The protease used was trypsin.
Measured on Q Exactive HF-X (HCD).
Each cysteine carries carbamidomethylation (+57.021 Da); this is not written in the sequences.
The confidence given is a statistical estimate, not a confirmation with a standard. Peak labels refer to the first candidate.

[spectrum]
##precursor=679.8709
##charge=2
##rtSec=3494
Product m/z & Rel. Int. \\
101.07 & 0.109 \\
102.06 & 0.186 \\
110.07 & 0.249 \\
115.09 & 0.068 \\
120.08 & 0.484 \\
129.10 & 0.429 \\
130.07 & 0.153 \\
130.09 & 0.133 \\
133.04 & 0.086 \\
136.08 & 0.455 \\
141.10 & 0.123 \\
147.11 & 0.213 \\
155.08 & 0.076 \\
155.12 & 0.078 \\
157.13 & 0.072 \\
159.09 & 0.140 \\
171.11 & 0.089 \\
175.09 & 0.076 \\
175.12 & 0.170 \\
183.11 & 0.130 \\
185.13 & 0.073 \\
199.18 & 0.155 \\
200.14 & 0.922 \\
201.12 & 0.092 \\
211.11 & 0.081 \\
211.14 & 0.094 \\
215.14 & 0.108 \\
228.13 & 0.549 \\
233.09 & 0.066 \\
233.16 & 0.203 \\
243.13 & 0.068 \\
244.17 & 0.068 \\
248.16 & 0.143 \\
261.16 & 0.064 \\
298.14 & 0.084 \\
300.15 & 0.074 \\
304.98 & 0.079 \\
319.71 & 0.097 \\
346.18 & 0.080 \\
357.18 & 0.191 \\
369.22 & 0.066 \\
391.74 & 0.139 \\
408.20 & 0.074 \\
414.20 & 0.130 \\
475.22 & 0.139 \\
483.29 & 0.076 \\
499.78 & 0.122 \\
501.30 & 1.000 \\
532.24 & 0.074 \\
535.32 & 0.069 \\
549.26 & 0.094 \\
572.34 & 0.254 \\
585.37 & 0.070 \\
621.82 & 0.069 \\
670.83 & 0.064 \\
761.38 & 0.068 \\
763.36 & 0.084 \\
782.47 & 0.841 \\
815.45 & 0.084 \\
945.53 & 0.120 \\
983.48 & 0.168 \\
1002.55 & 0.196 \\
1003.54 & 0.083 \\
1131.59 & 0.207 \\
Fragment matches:
* 102.06 = imm(E)
* 129.10 = y1-H2O
* 130.09 = y1-NH3
* 136.08 = imm(Y)
* 147.11 = y1
* 155.08 = internal PG
* 157.13 = internal LA-CO
* 183.11 = internal VT-H2O
* 185.13 = internal LA
* 200.14 = a2
* 201.12 = internal VT
* 211.11 = b2-NH3
* 211.14 = internal PL
* 215.14 = internal LE-CO
* 228.13 = b2
* 243.13 = internal LE
* 248.16 = y2
* 300.15 = internal LEG
* 357.18 = b3
* 391.74 = y8++
* 414.20 = b4
* 483.29 = y5-H2O
* 501.30 = y5
* 535.32 = internal PLAPGV
* 572.34 = y6
* 782.47 = y8
* 945.53 = y9
* 1131.59 = y11
Ranked matches:
1. NLEGYPLAPGVTK | almost certain, 99%
Elemental formula: C62H99N15O19
Monoisotopic mass: 1357.7242 Da
Precursor error: +2.3 ppm
Share of listed intensity explained: 62%
Cleavages seen: 8 of 12
Observed mass: 1357.727 Da